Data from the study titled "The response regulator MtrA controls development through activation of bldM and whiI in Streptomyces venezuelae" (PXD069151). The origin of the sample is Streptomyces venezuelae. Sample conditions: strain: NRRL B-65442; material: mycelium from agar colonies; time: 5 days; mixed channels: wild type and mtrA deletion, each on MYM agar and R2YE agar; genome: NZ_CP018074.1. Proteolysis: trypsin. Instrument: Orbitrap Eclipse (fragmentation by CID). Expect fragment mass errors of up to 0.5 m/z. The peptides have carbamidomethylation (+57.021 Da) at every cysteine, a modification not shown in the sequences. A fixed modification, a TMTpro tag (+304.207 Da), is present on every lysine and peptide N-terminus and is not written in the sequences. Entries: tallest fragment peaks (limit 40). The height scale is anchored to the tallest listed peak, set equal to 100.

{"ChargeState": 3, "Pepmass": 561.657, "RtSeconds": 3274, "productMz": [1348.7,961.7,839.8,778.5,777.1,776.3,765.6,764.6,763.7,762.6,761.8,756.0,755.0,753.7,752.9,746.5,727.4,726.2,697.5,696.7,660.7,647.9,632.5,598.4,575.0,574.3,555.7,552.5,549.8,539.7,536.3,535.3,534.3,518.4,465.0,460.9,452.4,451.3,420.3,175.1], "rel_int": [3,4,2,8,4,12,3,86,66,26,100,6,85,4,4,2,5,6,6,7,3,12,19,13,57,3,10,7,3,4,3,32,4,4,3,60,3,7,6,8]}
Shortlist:
1. DDLDKVVDR (confidence 0.99)
Modifications: only the fixed ones | Molecular formula: C60[13C]14H125N15[15N]4O24 | Explained intensity: 44% | Protein: NAD kinase (nadK, A0A5P2DFZ6) | Organism: Streptomyces venezuelae | Measured neutral mass: 1681.949 Da | Residues whose order the peaks leave open: V7-D8
Fragment annotation:
mz,ion
175.1,y1
420.3,b1
460.9,y5++
518.4,y6++
535.3,b2
536.3,b2 isotope
555.7,parent-H2O+++
575.0,y7++
598.4,b5++
632.5,y8++
647.9,b6++
755.0,b8++